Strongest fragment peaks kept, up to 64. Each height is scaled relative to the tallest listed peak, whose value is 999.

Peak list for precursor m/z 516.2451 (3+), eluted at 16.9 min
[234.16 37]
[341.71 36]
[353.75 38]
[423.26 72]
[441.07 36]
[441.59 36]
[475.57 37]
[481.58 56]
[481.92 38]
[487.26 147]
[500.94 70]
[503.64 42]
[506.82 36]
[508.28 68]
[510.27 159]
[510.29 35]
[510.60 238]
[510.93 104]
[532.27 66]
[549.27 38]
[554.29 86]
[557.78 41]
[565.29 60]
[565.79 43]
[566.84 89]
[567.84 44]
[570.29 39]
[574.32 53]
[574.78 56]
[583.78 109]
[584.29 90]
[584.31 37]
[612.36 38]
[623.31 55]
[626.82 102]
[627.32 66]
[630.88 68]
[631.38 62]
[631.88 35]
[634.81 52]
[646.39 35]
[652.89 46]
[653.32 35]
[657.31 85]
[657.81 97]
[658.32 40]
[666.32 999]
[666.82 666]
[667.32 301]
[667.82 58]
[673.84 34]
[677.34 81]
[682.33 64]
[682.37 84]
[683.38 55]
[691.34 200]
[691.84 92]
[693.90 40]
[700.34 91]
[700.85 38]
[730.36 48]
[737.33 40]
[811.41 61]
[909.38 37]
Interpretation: SKSDNFGEKMKEF
Certainty: 0.99
Modifications: none; Elemental formula: C67H103N17O23S; Calculated monoisotopic mass: 1545.7133 Da; Precursor mass error: +0.1 ppm; Explained intensity: 39%; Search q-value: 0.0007; Protein: Calretinin (CALB2, P22676); Location: 59-71; Species: Homo sapiens; Measured neutral mass: 1545.713 Da; Termini: one end was not made by the enzyme; Residues the ladder does not order: S3-D4, F6-G7
What each peak is: 423.26 (y3+); 487.26 (y12+++); 508.28 (y8++); 510.60 (parent-H2O+++); 532.27 (b5+); 554.29 (y4+); 565.29 (y9++); 626.82 (b11++); 657.31 (y11-H2O++); 666.32 (y11++); 682.37 (y5+); 691.34 (b12++); 730.36 (y12++); 811.41 (y6+)

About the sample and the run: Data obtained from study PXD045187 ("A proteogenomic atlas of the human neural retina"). The origin of the sample is Homo sapiens. The sample: material: neural retina; clinical group: healthy (no visual impairment). Proteins were subjected to digestion with chymotrypsin. Note that the instrument was timsTOF Pro 2. Fragment m/z values are accurate only to about 0.5.